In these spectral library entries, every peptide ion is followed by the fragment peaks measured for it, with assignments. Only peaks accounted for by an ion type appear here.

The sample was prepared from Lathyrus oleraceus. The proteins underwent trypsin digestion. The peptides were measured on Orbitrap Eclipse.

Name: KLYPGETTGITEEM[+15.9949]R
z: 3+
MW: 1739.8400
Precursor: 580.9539
 Product m/z    abundance          Ion
     136.075           11       imm(Y)
     175.119           13           y1
     284.124           14 internal PGE
     322.155            8           y2
     341.147           10         y5++
     377.254            5           a3
     385.171            6 internal PGET
     387.198           12     y3-CH4SO
     405.250           26           b3
     436.730            6     b8-H2O++
     451.198           27           y3
     516.242           18     y4-CH4SO
     543.244            7 internal PGETTG
     559.321            8           b5
     617.289           77     y5-CH4SO
     659.806            5    y12-H2O++
     663.280            5       y5-H2O
     670.355            5       b6-H2O
     681.288          100           y5
     688.365           26           b6
     771.401           14       b7-H2O
     787.394           33     y7-CH4SO
     789.413           15           b7
     794.372           13           y6
     833.383            7       y7-H2O
     851.394           33           y7
     890.457            7           b8
     919.490            6           a9
     929.471           12       b9-H2O
     947.485           67           b9
     952.443            8           y8
    1060.565           11          b10
Confidence: 99%

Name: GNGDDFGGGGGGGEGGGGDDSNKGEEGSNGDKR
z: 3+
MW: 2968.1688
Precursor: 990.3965
 Product m/z    abundance          Ion
     120.080            9       imm(F)
     155.045            7       b2-NH3
     172.071           15           b2
     175.119           29           y1
     288.083            8 internal GDD
     303.214          100           y2
     326.108            6       b4-H2O
     327.095            9       b4-NH3
     441.137           16       b5-H2O
     442.124           14       b5-NH3
     459.147           12           b5
     524.738            7        y10++
     578.218            6           a6
     588.202           10       b6-H2O
     588.783            6        y11++
     589.191           13       b6-NH3
     589.297            8           y5
     606.217            8           b6
     645.225            6       b7-H2O
     646.215            6       b7-NH3
     689.320           16        y13++
     702.248            6       b8-H2O
     733.358           22           y7
     746.837           13        y14++
     747.335           16 y14++ isotope
     760.261            6       b9-NH3
     816.287            6      b10-H2O
     832.863            6        y16++
     861.372            9        y17++
     862.394           24           y8
     873.305            6      b11-H2O
     889.880            6        y18++
     890.383            9 y18++ isotope
     918.390           24        y19++
     918.892           53 y19++ isotope
     974.406            9       y9-NH3
     984.726           37 precursor-NH3+++
     987.344            7      b13-H2O
    1011.425           10        y21++
    1011.925           20 y21++ isotope
    1031.431           11      y10-NH3
    1039.936           12        y22++
    1040.436           26 y22++ isotope
    1048.464           36          y10
    1059.940            6    y23-NH3++
    1068.442           10        y23++
    1088.435            9    y24-NH3++
    1096.953           18        y24++
    1097.453           44 y24++ isotope
    1116.970            7    y25-NH3++
    1125.472           14        y25++
    1145.464           12    y26-NH3++
    1153.980           19        y26++
    1173.483            6    y27-H2O++
    1173.982           24    y27-NH3++
    1176.567            6          y11
    1182.486           44        y27++
    1247.513            8    y28-NH3++
    1256.018           13        y28++
    1377.619           10          y13
    1378.628           14  y13 isotope
    1492.666            7          y14
Confidence: 99%

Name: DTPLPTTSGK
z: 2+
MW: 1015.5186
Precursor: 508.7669
 Product m/z    abundance          Ion
      84.080            7   imm(K-NH3)
      86.096           10     imm(L/I)
     129.102            8       y1-H2O
     130.086            2       y1-NH3
     147.112            2           y1
     183.149           38 internal PL-CO
     189.087           17           a2
     204.134            2           y2
     211.144           14  internal PL
     217.082            6           b2
     291.166            3           y3
     295.661           10         y6++
     296.124            7       b3-H2O
     314.135            1           b3
     352.204            1         y7++
     374.203            1       y4-H2O
     392.214            6           y4
     400.729           12         y8++
     493.261            4           y5
     499.760            3 precursor-H2O++
     572.304            8       y6-H2O
     590.313          100           y6
     703.397            8           y7
     782.436            2       y8-H2O
     800.449           27           y8
Confidence: 99%

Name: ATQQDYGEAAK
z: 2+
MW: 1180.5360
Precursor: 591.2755
 Product m/z    abundance          Ion
     101.071           22       imm(Q)
     129.102           38       y1-H2O
     130.086           13       y1-NH3
     136.075           20       imm(Y)
     145.097           30           a2
     147.113           35           y1
     155.081           21       b2-H2O
     173.092           19           b2
     200.140            6       y2-H2O
     212.103           12 internal TQ-H2O
     218.150           21           y2
     230.114           13  internal TQ
     240.098           19 internal GEA-H2O
     257.124           12  internal QQ
     258.109           10 internal GEA
     283.140           16       b3-H2O
     289.188           31           y3
     301.151            7           b3
     350.135            6 internal YGE
     421.170            6 internal YGEA
     432.201            5     y8-H2O++
     475.252           64           y5
     496.229          100     y9-H2O++
     505.234           12         y9++
     547.244            8    y10-NH3++
     638.315           67           y6
     753.344           78           y7
     863.384           11       y8-H2O
     864.377           44       y8-NH3
     881.401           79           y8
     991.454            8       y9-H2O
     992.440           34       y9-NH3
    1009.457           28           y9
Confidence: 99%

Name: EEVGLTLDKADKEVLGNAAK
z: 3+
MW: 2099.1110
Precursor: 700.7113
 Product m/z    abundance          Ion
     129.102           21       y1-H2O
     130.086            6       y1-NH3
     147.113           10           y1
     201.124            6       y2-NH3
     218.150            7           y2
     231.098           33           a2
     241.083           23       b2-H2O
     259.093           47           b2
     272.161            5       y3-NH3
     289.188            6           y3
     340.152           14       b3-H2O
     397.173           24       b4-H2O
     415.184           10           b4
     460.253           24           y5
     510.253            6       b5-H2O
     573.337           24           y6
     611.305            6       b6-H2O
     614.683            7       y18+++
     615.018           11 y18+++ isotope
     622.356           16        y12++
     672.404           20           y7
     679.869           11        y13++
     694.711           18 precursor-H2O+++
     695.043           26 precursor-NH3+++
     705.863            6    b13-H2O++
     736.410           17        y14++
     777.934            5    y15-H2O++
     778.433            6 y15-H2O++ isotope
     786.936           57        y15++
     787.437           62 y15++ isotope
     801.447           18           y8
     843.479           16        y16++
     862.985            7    y17-H2O++
     863.476            8    y17-NH3++
     871.988           74        y17++
     872.489          100 y17++ isotope
     921.524           39        y18++
     922.023           53 y18++ isotope
     929.541           10           y9
    1044.569           10          y10
    1115.606           18          y11
Confidence: 99%